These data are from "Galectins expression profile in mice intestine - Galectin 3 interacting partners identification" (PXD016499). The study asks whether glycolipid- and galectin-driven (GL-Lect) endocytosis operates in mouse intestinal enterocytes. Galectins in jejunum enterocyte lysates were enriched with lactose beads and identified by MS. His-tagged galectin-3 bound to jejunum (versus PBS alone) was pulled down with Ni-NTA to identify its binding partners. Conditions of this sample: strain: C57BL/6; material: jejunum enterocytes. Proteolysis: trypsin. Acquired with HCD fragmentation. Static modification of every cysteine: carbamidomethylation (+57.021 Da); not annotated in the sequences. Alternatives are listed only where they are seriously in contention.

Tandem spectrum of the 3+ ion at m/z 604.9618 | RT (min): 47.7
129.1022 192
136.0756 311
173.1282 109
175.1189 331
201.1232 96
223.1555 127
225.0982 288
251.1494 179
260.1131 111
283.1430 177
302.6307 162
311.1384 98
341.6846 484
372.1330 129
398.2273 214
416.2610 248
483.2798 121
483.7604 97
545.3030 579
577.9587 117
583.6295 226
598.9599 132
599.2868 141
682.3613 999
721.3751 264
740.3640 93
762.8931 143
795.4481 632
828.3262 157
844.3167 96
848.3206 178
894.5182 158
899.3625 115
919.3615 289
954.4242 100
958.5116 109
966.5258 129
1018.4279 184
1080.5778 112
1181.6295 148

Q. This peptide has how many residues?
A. Number of residues: 15.

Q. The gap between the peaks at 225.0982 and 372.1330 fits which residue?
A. Gap 147.0348: methionine (M) with oxidation, residue mass 147.0354.

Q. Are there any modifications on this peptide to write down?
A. Yes. To be listed: oxidation on M3.

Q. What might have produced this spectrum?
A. HSM[Oxidation]PYTDAVLHEIQR (99%)

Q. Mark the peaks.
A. 136.0756 [Y immonium]; 175.1189 [y1]; 223.1555 [internal-LH-CO]; 225.0982 [b2]; 251.1494 [internal-LH]; 341.6846 [y5++]; 372.1330 [b3]; 398.2273 [y6++]; 416.2610 [y3]; 483.2798 [y8++]; 545.3030 [y4]; 583.6295 [parent-CH4SO+++]; 598.9599 [parent-H2O+++]; 599.2868 [parent-NH3+++]; 682.3613 [y5]; 721.3751 [y12++]; 795.4481 [y6]; 848.3206 [b7]; 894.5182 [y7]; 919.3615 [b8]; 1018.4279 [b9]; 1080.5778 [y9]; 1181.6295 [y10]

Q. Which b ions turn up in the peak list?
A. b2, b3, b7, b8 and b9.

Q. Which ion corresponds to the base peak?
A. m/z 682.3613 = y5; the last 5 residues (HEIQR), charge 1+.

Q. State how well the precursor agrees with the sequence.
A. Calculation gives m/z 604.9614, hence an error of +0.6 ppm.